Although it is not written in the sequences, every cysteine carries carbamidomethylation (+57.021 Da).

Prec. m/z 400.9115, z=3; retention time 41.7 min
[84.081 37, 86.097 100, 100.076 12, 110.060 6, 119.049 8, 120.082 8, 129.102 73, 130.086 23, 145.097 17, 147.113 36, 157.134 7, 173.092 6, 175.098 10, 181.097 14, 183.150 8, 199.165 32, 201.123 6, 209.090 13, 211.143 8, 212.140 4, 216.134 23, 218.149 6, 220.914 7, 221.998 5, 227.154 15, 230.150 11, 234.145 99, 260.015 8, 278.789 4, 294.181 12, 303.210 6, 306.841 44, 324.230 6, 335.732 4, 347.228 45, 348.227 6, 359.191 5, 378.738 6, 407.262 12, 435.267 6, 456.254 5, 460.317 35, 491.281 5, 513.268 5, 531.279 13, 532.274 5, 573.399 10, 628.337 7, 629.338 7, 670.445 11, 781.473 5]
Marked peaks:
y1 147.113
y2 234.145
y3 347.228
y4 460.317
y5 573.399
y6 670.445
y6^2 335.732
b2 173.092
b5 531.279
b6 628.337
y1-H2O 129.102
y1-NH3 130.086
y2-H2O 216.134
y7-H2O 781.473
b5-H2O 513.268
a2 145.097
PL-CO internal 183.150
IS internal 201.123
PL internal 211.143
TK-H2O internal 212.140
TK internal 230.150
PLL internal 324.230
TKE internal 359.191
imm. K-NH3 84.081
imm. L/I 86.097
Proposed sequence: ATTKEPLLISK
Probability correct: 70%
Also possible: ATTKEPLLLSK, 30%
Mass alone cannot separate the I and L versions.
Measured neutral mass: 1199.713 Da

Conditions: This sample is of Streptococcus pneumoniae TIGR4 origin. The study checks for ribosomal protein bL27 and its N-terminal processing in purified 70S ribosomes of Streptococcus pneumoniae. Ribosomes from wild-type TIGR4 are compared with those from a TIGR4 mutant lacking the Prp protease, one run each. Experimental condition: strain: TIGR4; material: purified 70S ribosome; genotype: wild type; extract: in-gel trypsin digest, three gel slices. The digestion used trypsin. The mass spectrometer used for acquisition was Q Exactive HF.